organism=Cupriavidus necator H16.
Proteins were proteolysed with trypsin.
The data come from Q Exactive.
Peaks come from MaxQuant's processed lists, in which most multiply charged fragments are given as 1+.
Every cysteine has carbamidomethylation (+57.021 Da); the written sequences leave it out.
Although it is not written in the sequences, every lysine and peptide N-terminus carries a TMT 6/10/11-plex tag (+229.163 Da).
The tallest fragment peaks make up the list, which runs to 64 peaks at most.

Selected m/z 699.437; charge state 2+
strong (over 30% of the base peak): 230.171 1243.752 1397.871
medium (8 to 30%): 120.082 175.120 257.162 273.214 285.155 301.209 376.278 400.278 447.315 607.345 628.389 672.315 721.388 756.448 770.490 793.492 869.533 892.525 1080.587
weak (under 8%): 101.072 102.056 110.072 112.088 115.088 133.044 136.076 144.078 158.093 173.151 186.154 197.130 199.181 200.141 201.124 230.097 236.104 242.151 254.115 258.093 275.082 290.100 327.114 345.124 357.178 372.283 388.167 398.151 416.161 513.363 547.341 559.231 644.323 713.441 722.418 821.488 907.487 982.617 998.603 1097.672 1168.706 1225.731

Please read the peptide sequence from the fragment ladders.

The precursor sits at m/z 699.437 with charge 2+, so the neutral mass is 1396.859 Da.

Reading from the C-terminal end, the y series starts at water plus a proton (19.018):
y1 175.120: +156.102 = R
y? 770.490: +595.370 = an open gap
y? 998.603: +228.113 = a mass that would fit D + L/I, or E + V, or M + P
y? 1097.672: +99.069 = V
From the last y ion to the whole peptide (MH+): 300.19 = A with the terminal +229.16

The b-ion series, read from the N-terminus, with a start of 1.007 (one proton):
b1 301.209: +300.202 = A with the terminal +229.16
b2 400.278: +99.069 = V
b3 513.363: +113.085 = L/I
b4 628.389: +115.026 = D
b5 756.448: +128.059 = Q
b6 869.533: +113.085 = L/I
b7 982.617: +113.084 = L/I
Taking water and the last b ion from MH+ leaves 397.24 = an open gap

From b 982.617, y 175.120 and the neutral mass: 241.14 = a mass that would fit L/I + Q

So far the sequence reads AVLDQLL{241.14}R, with masses in place of the unread parts. Read L as L or I.

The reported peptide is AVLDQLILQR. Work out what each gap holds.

241.14 = LQ (calculated 241.143)
Its calculated mass is 1396.860 Da, and the precursor gives 1396.859.

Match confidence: 99%
What each peak is: {"101.072": "imm Q", "112.088": "imm R-NH3", "158.093": "y1-NH3", "175.120": "y1", "230.171": "whole tag", "273.214": "a1", "301.209": "b1", "357.178": "int LDQ", "372.283": "a2", "400.278": "b2", "513.363": "b3", "628.389": "b4", "756.448": "b5", "770.490": "y6", "869.533": "b6", "982.617": "b7", "998.603": "y8", "1097.672": "y9", "1397.871": "precursor"}